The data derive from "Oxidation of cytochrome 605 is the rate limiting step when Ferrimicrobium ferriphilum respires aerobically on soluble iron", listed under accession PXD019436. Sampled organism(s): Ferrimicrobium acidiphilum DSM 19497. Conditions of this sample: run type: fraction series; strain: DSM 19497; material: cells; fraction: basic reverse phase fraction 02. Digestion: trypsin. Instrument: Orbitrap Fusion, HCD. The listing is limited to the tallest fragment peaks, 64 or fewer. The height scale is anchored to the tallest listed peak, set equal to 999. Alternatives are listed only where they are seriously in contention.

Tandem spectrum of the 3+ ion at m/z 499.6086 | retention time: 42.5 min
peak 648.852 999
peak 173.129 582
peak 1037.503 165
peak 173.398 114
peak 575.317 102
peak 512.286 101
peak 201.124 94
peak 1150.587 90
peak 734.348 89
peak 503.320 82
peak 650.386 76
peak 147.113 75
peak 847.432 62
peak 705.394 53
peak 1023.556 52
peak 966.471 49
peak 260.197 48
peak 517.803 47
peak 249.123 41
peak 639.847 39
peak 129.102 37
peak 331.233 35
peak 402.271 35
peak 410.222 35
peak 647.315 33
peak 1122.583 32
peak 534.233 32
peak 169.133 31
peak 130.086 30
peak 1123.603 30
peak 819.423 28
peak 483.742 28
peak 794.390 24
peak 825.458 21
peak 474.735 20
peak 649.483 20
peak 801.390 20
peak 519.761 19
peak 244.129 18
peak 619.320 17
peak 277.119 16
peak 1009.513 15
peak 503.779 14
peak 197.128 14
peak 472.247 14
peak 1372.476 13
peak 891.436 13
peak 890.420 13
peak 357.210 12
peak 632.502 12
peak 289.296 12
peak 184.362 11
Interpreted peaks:
- 147.113: y1 +K
- 260.197: y2 +I
- 331.233: y3 +A
- 402.271: y4 +A
- 503.320: y5 +T
- 650.386: y6 +F
- 517.803: y9²⁺ +RDI
- 575.317: y10²⁺ +D
- 648.852: y11²⁺ +F
- 705.394: y12²⁺ +L
- 201.124: b2 +SL
- 619.320: b5 +FDR
- 734.348: b6 +D
- 847.432: b7 +I
- 129.102: y1-H2O
- 130.086: y1-NH3
- 639.847: y11-H2O²⁺
- 173.129: a2
- 244.129: int TAA
- 249.123: int FT
- 534.233: int FDRD
Potential peptides:
1. SLFDRDIFTAAIK: 99%
Elemental formula: C69H109N17O20; Calculated monoisotopic mass: 1495.8035 Da; Share of listed intensity explained: 71%; Cleavages seen: 12 of 12; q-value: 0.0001; Protein match: Potassium-transporting ATPase ATP-binding subunit (kdpB2, A0A0D8FT20); Protein positions: 15-27; Measured neutral mass: 1495.804 Da